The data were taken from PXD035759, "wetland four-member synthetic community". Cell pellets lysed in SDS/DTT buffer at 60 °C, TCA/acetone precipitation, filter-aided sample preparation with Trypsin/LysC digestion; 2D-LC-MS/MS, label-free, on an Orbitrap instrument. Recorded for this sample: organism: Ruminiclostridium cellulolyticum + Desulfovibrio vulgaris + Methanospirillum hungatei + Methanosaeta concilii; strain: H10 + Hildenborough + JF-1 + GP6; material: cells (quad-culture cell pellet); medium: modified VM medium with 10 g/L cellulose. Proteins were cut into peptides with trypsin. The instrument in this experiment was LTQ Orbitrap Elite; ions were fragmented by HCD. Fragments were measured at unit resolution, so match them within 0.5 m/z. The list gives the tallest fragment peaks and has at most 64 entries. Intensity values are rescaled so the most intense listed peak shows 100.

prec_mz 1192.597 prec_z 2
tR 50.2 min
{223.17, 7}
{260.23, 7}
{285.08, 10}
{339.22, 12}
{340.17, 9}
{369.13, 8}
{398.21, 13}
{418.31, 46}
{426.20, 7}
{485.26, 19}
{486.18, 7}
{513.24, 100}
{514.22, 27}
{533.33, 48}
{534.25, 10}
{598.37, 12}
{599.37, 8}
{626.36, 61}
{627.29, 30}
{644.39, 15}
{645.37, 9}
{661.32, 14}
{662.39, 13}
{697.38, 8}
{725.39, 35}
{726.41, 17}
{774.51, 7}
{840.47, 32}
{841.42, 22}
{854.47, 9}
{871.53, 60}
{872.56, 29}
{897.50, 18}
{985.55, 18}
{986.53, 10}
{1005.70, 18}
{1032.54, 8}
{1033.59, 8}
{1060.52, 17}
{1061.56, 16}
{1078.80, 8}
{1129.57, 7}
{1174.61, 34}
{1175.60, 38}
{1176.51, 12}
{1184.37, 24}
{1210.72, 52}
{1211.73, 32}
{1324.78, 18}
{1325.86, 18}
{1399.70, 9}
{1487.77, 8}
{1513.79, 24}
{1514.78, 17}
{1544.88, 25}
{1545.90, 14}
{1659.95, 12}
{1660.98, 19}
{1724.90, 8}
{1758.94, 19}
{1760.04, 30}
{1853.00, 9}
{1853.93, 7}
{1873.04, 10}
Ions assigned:
260.23  y2
418.31  y4
485.26  a4
513.24  b4
514.22  b4 isotope
533.33  y5
534.25  y5 isotope
598.37  a5
626.36  b5
627.29  b5 isotope
644.39  y6-NH3
661.32  y6
697.38  a6
725.39  b6
726.41  b6 isotope
774.51  y7
840.47  b7
841.42  b7 isotope
854.47  y8-NH3
871.53  y8
872.56  y8 isotope
897.50  b8
985.55  y9
986.53  y9 isotope
1032.54  a9
1060.52  b9
1078.80  y19^2+
1174.61  b10
1210.72  y11
1211.73  y11 isotope
1324.78  y12
1325.86  y12 isotope
1399.70  b12
1487.77  y13
1513.79  b13
1514.78  b13 isotope
1544.88  y14
1545.90  y14 isotope
1659.95  y15
1758.94  y16
Possible peptides:
1) DIFHIVDGYNPQNPIQDGTIK	99%
Modified residues: none; Backbone bonds with an ion: 15 of 20; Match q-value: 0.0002; Protein: Extracellular solute-binding protein family 1 (Ccel_2112, B8I424); Location: 227-247; Observed mass: 2383.179 Da